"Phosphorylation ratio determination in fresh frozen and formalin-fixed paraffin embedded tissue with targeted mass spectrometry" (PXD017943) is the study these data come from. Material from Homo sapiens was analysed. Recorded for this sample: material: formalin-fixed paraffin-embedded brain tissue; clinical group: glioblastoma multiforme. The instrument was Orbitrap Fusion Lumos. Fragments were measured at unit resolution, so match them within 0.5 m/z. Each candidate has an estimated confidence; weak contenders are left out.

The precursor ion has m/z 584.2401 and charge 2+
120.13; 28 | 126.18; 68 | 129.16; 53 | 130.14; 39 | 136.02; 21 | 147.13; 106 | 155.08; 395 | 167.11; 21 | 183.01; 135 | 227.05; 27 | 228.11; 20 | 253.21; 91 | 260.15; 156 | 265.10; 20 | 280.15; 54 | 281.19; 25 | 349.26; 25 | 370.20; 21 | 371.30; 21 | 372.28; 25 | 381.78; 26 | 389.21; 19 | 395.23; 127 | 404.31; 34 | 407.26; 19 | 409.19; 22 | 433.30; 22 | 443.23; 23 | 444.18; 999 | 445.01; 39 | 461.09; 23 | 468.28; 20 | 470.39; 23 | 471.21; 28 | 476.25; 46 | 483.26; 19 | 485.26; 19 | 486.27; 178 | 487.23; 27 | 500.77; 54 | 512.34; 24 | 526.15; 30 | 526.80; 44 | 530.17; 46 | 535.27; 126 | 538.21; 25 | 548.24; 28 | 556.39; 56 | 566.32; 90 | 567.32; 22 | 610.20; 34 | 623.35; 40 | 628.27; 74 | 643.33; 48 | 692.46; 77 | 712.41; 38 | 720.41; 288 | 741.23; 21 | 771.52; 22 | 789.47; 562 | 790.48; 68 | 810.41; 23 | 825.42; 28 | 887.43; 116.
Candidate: S(+79.97)LPS(+79.97)FSEIK, leaning, 80%; or S(+79.97)LPSFS(+79.97)EIK, doubtful, 20%
The site of the modification is ambiguous.
Protein match: Histamine H1 receptor (HRH1, P35367); Location: 230-238; Organism: Homo sapiens; Neutral mass: 1166.466 Da
Peak identities, taking the likeliest candidate: 120.13 is immonium F; 129.16 is y1-H2O+; 147.13 is y1+; 183.01 is b2-H3PO4+; 253.21 is a2+; 260.15 is y2+; 280.15 is b3-H3PO4+; 372.28 is y3-NH3+; 389.21 is y3+; 395.23 is y7-H3PO4++; 444.18 is y7++; 476.25 is y4+; 535.27 is precursor-H3PO4++; 623.35 is y5+; 692.46 is y6-H3PO4+; 789.47 is y7-H3PO4+; 810.41 is b7-H3PO4+; 887.43 is y7+